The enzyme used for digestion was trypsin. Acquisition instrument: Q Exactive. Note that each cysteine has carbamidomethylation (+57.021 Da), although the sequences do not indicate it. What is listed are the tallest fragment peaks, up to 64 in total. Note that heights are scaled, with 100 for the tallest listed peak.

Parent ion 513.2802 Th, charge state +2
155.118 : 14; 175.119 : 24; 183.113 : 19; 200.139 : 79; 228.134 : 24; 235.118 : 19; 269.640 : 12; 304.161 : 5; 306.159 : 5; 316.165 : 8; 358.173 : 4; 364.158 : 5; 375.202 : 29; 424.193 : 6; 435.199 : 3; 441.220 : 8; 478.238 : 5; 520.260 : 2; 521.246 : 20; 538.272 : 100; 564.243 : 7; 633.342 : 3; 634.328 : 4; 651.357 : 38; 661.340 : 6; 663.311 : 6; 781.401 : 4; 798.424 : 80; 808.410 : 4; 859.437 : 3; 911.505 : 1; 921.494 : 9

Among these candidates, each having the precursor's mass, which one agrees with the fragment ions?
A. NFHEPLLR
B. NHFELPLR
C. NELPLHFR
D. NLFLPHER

(D)

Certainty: 0.99
Assigned peaks:
y4	538.272
y6	798.424
a2	200.139
y5	651.357
b3	375.202
y1	175.119
b2	228.134
y4-17	521.246
internal PH	235.118
y4^2	269.640
y3	441.220
y3-17	424.193
internal PHE	364.158
y2	304.161
b3-17	358.173
y6-17	781.401
y5-17	634.328
y5-18	633.342
y4-18	520.260
y7	911.505